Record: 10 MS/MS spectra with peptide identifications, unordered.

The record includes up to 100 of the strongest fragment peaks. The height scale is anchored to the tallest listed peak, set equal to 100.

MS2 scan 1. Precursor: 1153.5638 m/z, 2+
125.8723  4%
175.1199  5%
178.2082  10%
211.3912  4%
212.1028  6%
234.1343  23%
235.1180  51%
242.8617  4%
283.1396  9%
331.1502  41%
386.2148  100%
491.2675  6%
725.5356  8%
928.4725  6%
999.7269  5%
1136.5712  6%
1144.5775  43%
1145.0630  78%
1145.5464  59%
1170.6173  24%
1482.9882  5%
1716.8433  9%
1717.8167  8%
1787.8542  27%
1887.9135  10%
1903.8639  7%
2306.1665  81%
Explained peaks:
mz,ion
175.1199,y(1) +R
386.2148,y(3) +PN
928.4725,y(8)
1170.6173,y(10) +LE
1716.8433,y(15)
1787.8542,y(16) +A
235.1180,b(2) +HP
331.1502,b(3)-18
1903.8639,b(18)-17
1144.5775,parent-18^2
1145.0630,parent-17^2
212.1028,internal PN
283.1396,internal PNA
Suggested sequence: HPNAVAAC[Carbamidomethyl]TVDLENLISDPNR
Certainty: 0.90
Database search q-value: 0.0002

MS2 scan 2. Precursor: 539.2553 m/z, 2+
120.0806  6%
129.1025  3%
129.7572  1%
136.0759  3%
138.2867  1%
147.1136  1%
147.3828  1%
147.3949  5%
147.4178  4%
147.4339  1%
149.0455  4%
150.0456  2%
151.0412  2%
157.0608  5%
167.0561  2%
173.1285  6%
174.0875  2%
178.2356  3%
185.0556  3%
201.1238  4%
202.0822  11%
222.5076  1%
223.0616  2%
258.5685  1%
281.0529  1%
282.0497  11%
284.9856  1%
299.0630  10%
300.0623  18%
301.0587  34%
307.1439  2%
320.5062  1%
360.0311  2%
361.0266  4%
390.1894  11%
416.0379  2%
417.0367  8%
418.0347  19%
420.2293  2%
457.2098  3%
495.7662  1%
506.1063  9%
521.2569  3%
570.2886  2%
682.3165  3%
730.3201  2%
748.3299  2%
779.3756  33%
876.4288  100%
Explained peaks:
mz,ion
147.1136,y(1) +K
307.1439,y(2) +C[Carbamidomethyl]
420.2293,y(3) +L
682.3165,y(5) +FD
779.3756,y(6) +P
390.1894,y(6)^2
876.4288,y(7) +P
202.0822,b(2) +SN
129.1025,y(1)-18
185.0556,b(2)-17
174.0875,a(2)
457.2098,internal PPFD
570.2886,internal PPFDL
730.3201,internal PPFDLC[Carbamidomethyl]
120.0806,immonium F
Suggested sequence: SNPPFDLC[Carbamidomethyl]K
Certainty: 0.99
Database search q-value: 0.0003

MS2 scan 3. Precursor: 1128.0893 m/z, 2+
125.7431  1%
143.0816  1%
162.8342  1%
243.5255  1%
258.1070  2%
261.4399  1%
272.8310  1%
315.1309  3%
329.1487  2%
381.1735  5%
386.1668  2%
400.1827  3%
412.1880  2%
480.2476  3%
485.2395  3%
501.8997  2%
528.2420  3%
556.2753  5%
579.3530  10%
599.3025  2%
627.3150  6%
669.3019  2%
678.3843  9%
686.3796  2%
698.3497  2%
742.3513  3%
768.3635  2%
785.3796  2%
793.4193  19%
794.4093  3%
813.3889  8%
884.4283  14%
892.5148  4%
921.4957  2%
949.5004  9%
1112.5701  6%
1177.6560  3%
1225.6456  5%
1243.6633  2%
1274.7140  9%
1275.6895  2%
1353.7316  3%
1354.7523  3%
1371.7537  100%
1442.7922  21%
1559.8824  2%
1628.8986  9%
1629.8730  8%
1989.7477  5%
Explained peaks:
mz,ion
579.3530,y(5)
892.5148,y(8) +VVD
1177.6560,y(11) +GEV
1274.7140,y(12) +P
1371.7537,y(13) +P
686.3796,y(13)^2
1442.7922,y(14) +A
143.0816,b(2) +AA
400.1827,b(5) +AGE
528.2420,b(6) +Q
627.3150,b(7) +V
813.3889,b(8) +W
884.4283,b(9) +A
1353.7316,y(13)-18
258.1070,internal EQ
315.1309,internal GEQ
329.1487,internal AAGE
386.1668,internal AGEQ
480.2476,internal PPGEV
Suggested sequence: AAAGEQVWAPPGEVVVDGVYLK
Certainty: 0.90
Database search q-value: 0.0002

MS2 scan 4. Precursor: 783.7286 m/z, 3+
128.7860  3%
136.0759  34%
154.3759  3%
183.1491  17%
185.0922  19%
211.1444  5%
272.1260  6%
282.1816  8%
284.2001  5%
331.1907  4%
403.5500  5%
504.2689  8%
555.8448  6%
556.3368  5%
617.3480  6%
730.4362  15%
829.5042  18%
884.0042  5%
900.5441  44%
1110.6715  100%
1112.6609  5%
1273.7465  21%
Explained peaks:
mz,ion
504.2689,y(4)
617.3480,y(5) +I
730.4362,y(6) +L
829.5042,y(7) +V
900.5441,y(8) +A
1110.6715,y(10) +PI
555.8448,y(10)^2
1273.7465,y(11) +Y
185.0922,b(2) +[Acetyl]-AA
272.1260,b(3) +S
183.1491,internal PI-28
211.1444,internal PI
282.1816,internal PIA
284.2001,internal IAV
136.0759,immonium Y
Suggested sequence: [Acetyl]-AASDSGTDESLYPIAVLIDELK
Certainty: 0.90
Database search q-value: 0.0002

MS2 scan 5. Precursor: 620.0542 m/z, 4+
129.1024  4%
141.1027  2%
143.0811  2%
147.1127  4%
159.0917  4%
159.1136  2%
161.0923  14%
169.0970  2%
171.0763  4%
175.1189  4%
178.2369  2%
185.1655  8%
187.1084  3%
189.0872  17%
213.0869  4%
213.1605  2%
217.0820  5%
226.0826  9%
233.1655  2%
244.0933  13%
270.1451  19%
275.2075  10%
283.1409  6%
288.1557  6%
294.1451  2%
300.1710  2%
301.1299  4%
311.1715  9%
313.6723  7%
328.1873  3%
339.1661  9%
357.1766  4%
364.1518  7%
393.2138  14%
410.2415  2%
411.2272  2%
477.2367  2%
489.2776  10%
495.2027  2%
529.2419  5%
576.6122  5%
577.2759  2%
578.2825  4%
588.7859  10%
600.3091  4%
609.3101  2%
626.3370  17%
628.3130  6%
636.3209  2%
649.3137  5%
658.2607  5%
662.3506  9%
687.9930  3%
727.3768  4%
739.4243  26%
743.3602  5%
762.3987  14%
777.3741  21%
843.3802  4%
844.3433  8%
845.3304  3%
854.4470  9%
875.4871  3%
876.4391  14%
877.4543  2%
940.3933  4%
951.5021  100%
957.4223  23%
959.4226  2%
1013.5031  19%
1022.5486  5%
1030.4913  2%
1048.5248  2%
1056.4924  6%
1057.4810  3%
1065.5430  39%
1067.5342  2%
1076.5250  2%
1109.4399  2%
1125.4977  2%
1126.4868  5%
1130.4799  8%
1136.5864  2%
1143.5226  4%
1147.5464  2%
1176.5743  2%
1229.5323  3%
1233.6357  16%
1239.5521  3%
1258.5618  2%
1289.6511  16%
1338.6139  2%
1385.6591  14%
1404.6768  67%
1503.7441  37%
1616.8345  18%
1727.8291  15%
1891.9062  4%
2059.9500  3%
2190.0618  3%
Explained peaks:
mz,ion
175.1189,y(1) +R
489.2776,y(4) +NTV
626.3370,y(5) +H
313.6723,y(5)^2
739.4243,y(6) +I
854.4470,y(7) +D
951.5021,y(8) +P
1065.5430,y(9) +N
1136.5864,y(10) +A
1233.6357,y(11) +P
1727.8291,y(15)
576.6122,y(15)^3
2190.0618,y(18) +IWY
189.0872,b(2) +TS
288.1557,b(3) +V
609.3101,y(5)-17
1048.5248,y(9)-17
2059.9500,y(17)-17
171.0763,b(2)-18
270.1451,b(3)-18
1143.5226,b(20)-17^2
161.0923,a(2)
283.1409,internal NPA
577.2759,internal PDIHN
159.0917,immonium W
Suggested sequence: TSVIWYHNENPANPDIHNTVR
Certainty: 0.99
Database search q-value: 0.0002

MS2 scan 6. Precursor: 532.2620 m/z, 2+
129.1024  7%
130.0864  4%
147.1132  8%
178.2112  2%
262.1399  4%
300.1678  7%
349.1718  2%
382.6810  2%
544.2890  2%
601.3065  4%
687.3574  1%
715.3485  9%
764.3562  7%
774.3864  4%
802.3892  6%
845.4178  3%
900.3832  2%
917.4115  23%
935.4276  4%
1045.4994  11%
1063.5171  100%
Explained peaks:
mz,ion
147.1132,y(1) +K
262.1399,y(2) +D
349.1718,y(3) +S
764.3562,y(7)
382.6810,y(7)^2
300.1678,b(2) +[Acetyl]-TR
544.2890,b(4) +PF
601.3065,b(5) +G
715.3485,b(6) +N
802.3892,b(7) +S
917.4115,b(8) +D
129.1024,y(1)-18
130.0864,y(1)-17
900.3832,b(8)-17
687.3574,a(6)
774.3864,a(7)
1063.5171,parent
Suggested sequence: [Acetyl]-TRPFGNSDK
Certainty: 0.99
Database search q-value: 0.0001

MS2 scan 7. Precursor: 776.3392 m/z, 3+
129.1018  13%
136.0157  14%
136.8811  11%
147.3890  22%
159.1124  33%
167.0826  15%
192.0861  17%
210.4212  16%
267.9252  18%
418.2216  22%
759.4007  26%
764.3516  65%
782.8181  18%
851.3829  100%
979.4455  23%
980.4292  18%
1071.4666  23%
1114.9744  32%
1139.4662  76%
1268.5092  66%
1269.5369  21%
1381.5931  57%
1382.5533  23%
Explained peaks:
mz,ion
418.2216,y(3) +GWR
764.3516,y(6) +SMQ
851.3829,y(7) +S
979.4455,y(9) +GA
1139.4662,y(10) +C[Carbamidomethyl]
1268.5092,y(11) +E
1381.5931,y(12) +L
159.1124,a(2)
Suggested sequence: VSSDEANDKLEC[Carbamidomethyl]GASSMQGWR
Certainty: 0.90
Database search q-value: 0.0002

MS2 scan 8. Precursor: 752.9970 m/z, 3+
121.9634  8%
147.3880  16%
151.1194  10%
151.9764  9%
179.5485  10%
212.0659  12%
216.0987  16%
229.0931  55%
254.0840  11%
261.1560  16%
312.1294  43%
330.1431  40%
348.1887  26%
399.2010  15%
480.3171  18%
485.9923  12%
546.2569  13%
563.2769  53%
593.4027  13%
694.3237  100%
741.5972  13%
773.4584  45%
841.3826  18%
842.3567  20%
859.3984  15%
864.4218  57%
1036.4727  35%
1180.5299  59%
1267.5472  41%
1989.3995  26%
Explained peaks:
mz,ion
261.1560,y(2) +NK
348.1887,y(3) +S
563.2769,y(5) +NT
694.3237,y(6) +M
864.4218,y(8) +GI
1036.4727,y(10) +GD
1180.5299,y(12) +GS
1267.5472,y(13) +S
229.0931,b(2) +NN
330.1431,b(3) +T
859.3984,b(8)
546.2569,y(5)-17
212.0659,b(2)-17
312.1294,b(3)-18
841.3826,b(8)-18
842.3567,b(8)-17
216.0987,internal NT
Suggested sequence: NNTLNTSNMSGSGDGIMNTSNK
Certainty: 0.99
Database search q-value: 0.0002

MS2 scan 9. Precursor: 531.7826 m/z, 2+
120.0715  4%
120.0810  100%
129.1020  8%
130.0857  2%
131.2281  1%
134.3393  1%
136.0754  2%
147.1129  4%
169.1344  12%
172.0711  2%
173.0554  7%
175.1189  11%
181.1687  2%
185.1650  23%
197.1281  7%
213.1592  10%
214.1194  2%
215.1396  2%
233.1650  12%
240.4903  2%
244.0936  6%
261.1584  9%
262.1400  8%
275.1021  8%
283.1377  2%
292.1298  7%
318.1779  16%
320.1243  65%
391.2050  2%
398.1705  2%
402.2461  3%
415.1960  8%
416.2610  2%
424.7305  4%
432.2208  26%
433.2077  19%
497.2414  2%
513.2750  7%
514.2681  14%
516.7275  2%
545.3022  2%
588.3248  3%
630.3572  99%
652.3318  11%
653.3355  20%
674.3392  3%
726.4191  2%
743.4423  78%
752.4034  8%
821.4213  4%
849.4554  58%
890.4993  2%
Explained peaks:
mz,ion
147.1129,y(1) +K
261.1584,y(2) +N
318.1779,y(3) +G
432.2208,y(4) +N
630.3572,y(6) +VV
743.4423,y(7) +L
173.0554,b(2) +DG
320.1243,b(3) +F
433.2077,b(4) +L
129.1020,y(1)-18
130.0857,y(1)-17
726.4191,y(7)-17
415.1960,b(4)-18
514.2681,b(5)-18
292.1298,a(3)
172.0711,internal NG
185.1650,internal LV-28
213.1592,internal LV
214.1194,internal VN
120.0810,immonium F
Suggested sequence: DGFLVVNGNK
Certainty: 0.99
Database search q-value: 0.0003

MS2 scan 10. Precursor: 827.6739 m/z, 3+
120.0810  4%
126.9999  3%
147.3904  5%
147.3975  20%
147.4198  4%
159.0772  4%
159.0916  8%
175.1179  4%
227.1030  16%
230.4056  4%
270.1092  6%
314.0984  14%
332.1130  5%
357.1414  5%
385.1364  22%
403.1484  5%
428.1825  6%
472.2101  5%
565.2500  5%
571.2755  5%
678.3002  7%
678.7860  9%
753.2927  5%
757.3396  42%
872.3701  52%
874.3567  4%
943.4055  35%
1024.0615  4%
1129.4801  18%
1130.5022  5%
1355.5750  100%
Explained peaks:
mz,ion
175.1179,y(1) +R
472.2101,y(3) +C[Carbamidomethyl]H
571.2755,y(4) +V
757.3396,y(6) +GE
872.3701,y(7) +D
943.4055,y(8) +A
1129.4801,y(9) +W
565.2500,y(9)^2
1355.5750,y(11) +PE
678.3002,y(11)^2
332.1130,b(3) +ESD
403.1484,b(4) +A
428.1825,y(7)-17^2
314.0984,b(3)-18
385.1364,b(4)-18
159.0772,internal SA
227.1030,internal PE
120.0810,immonium F
159.0916,immonium W
Suggested sequence: ESDAMFSADTAPEWADGEVC[Carbamidomethyl]HR
Certainty: 0.90
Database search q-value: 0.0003

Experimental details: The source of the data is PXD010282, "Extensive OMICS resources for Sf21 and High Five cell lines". Species listed for the study: Spodoptera frugiperda and Trichoplusia ni. Proteins were cut into peptides with trypsin. Multiply charged fragments may be listed at their singly charged m/z, since the data were charge-deconvoluted.